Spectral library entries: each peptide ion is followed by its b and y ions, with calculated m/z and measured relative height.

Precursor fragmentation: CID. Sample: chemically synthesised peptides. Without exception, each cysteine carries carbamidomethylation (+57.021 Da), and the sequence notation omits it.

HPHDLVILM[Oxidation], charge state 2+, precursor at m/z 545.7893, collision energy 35
[166.0532,45] [y1] [235.1190,24] [b2] [279.1373,75] [y2]
[300.6481,4] [b5++] [350.1823,3] [b6++] [372.1779,1] [b3]
[392.2214,40] [y3] [406.7243,16] [b7++] [428.7335,1] [y7++]
[463.2664,60] [b8++] [477.2599,3] [y8++] [487.2048,10] [b4]
[491.2898,7] [y4] [600.2889,7] [b5] [604.3738,3] [y5]
[699.3573,53] [b6] [719.4008,2] [y6] [812.4413,100] [b7]
[856.4597,25] [y7] [925.5254,94] [b8] [953.5125,3] [y8]

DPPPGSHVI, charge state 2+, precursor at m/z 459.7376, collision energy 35
[213.0870,11] [b2] [231.1703,2] [y2] [305.1714,1] [y6++]
[310.1397,9] [b3] [344.6561,2] [b7++] [353.6978,100] [y7++]
[394.1903,41] [b8++] [402.2242,15] [y8++] [407.1925,1] [b4]
[609.3355,13] [y6] [688.3049,2] [b7] [706.3882,37] [y7]
[787.3734,10] [b8]

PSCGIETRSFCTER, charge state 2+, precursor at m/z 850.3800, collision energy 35
[304.1616,4] [y2] [345.1227,8] [b3] [402.1442,16] [b4]
[405.2092,12] [y3] [515.2283,16] [b5] [528.7482,72] [y8++]
[565.2399,20] [y4] [593.2695,4] [y9++] [644.2708,32] [b6]
[648.2790,8] [b11++] [649.8115,4] [y10++] [678.3223,44] [y11++]
[712.3083,32] [y5] [745.3185,8] [b7] [758.3376,28] [y12++]
[763.3242,20] [b13++] [799.3403,96] [y6] [801.8536,24] [y13++]
[901.4196,36] [b8] [988.4517,12] [b9] [1056.4891,64] [y8]
[1135.5200,24] [b10] [1295.5507,16] [b11] [1396.5984,8] [b12]
[1525.6410,100] [b13]

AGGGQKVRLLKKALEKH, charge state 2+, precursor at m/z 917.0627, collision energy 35
[554.8511,1] [b11++] [597.3355,2] [y5] [618.4009,2] [y10++]
[654.4172,3] [b13++] [710.9592,11] [b14++] [725.4304,3] [y6]
[754.4318,1] [b8] [775.4805,36] [b15++] [839.5280,100] [b16++]
[853.5254,2] [y7] [980.6000,4] [b10] [1108.6949,8] [b11]
[1236.7899,8] [b12] [1307.8270,4] [b13] [1420.9111,3] [b14]
[1549.9536,5] [b15] [1678.0486,2] [b16]

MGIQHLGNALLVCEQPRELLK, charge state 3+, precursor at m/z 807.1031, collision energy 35
[260.1969,2] [y2] [302.1533,3] [b3] [373.2809,2] [y3]
[378.2423,2] [y6++] [430.2119,4] [b4] [442.2716,3] [y7++]
[461.7318,2] [b9++] [502.3235,2] [y4] [506.7929,2] [y8++]
[518.2739,3] [b10++] [567.2708,12] [b5] [574.8159,5] [b11++]
[586.8082,4] [y9++] [624.3501,5] [b12++] [636.3425,10] [y10++]
[658.4246,4] [y5] [680.3549,26] [b6] [692.8845,8] [y11++]
[704.3654,2] [b13++] [737.3763,5] [b7] [749.4265,8] [y12++]
[755.4774,15] [y6] [768.8867,6] [b14++] [784.9451,16] [y13++]
[832.9160,2] [b15++] [841.9666,6] [y14++] [851.4193,4] [b8]
[870.4773,81] [y15++] [881.4424,1] [b16++] [883.5359,7] [y7]
[922.4564,8] [b9] [927.0193,50] [y16++] [959.4929,2] [b17++]
[995.5488,100] [y17++] [1012.5786,9] [y8] [1024.0143,13] [b18++]
[1035.5404,8] [b10] [1059.5780,9] [y18++] [1080.5563,18] [b19++]
[1116.1201,3] [y19++] [1137.0983,35] [b20++] [1144.6309,5] [y20++]
[1148.6245,12] [b11] [1172.6093,16] [y9] [1247.6929,6] [b12]
[1271.6776,9] [y10] [1384.7617,3] [y11] [1536.7661,1] [b14]

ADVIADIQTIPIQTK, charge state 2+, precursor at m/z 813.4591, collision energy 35
[376.2191,2] [y3] [399.2238,1] [b4] [470.2609,2] [b5]
[585.2878,3] [b6] [586.3559,100] [y5] [670.8928,2] [y12++]
[698.3719,7] [b7] [699.4399,7] [y6] [800.4876,7] [y7]
[826.4305,2] [b8] [927.4782,6] [b9] [928.5462,11] [y8]
[1040.5623,46] [b10] [1041.6302,9] [y9] [1156.6572,6] [y10]
[1227.6943,4] [y11] [1250.6991,2] [b12] [1378.7577,1] [b13]

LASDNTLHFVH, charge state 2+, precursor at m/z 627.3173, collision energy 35
[185.1284,2] [b2] [255.1452,8] [y2] [272.1605,4] [b3]
[326.6819,2] [y5++] [377.2057,1] [y6++] [387.1874,6] [b4]
[402.2136,33] [y3] [426.7141,5] [b8++] [434.2272,14] [y7++]
[491.7407,9] [y8++] [500.2484,4] [b9++] [501.2303,4] [b5]
[535.2567,100] [y9++] [539.2725,50] [y4] [549.7825,3] [b10++]
[570.7753,34] [y10++] [602.2780,6] [b6] [652.3566,20] [y5]
[715.3621,5] [b7] [753.4042,16] [y6] [852.4210,27] [b8]
[867.4471,23] [y7] [982.4741,10] [y8] [999.4894,12] [b9]
[1069.5061,24] [y9] [1098.5579,77] [b10] [1140.5432,2] [y10]

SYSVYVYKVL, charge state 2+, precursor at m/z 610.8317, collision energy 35
[231.1703,34] [y2] [251.1026,17] [b2] [338.1347,7] [b3]
[359.2653,22] [y3] [392.7338,4] [y6++] [437.2031,9] [b4]
[485.7840,2] [y8++] [495.7502,50] [b8++] [522.3286,45] [y4]
[545.2844,55] [b9++] [567.3157,2] [y9++] [600.2664,6] [b5]
[621.3970,26] [y5] [699.3348,27] [b6] [784.4603,70] [y6]
[862.3981,22] [b7] [883.5287,10] [y7] [970.5608,33] [y8]
[990.4931,83] [b8] [1089.5615,100] [b9]

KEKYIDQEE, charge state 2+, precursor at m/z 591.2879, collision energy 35
[258.1448,23] [b2] [277.1030,23] [y2] [386.2398,16] [b3]
[389.2107,22] [b6++] [405.1616,34] [y3] [453.2400,4] [b7++]
[462.7191,3] [y7++] [517.7613,97] [b8++] [520.1885,32] [y4]
[527.2404,22] [y8++] [549.3031,2] [b4] [633.2726,6] [y5]
[662.3872,61] [b5] [777.4141,100] [b6] [796.3359,32] [y6]
[905.4727,52] [b7] [924.4309,37] [y7] [1034.5153,5] [b8]
[1053.4735,33] [y8]

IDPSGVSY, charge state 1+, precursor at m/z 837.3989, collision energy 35
[425.2031,1] [y4] [470.2245,5] [b5] [569.2930,100] [b6]
[609.2878,97] [y6] [656.3250,37] [b7] [724.3148,3] [y7]

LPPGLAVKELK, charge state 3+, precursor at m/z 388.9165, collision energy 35
[211.1441,13] [b2] [260.1969,8] [y2] [429.2764,1] [y8++]
[453.2764,8] [b9++] [477.8028,100] [y9++] [478.3024,69] [b5]
[517.3344,2] [y4] [526.3292,24] [y10++]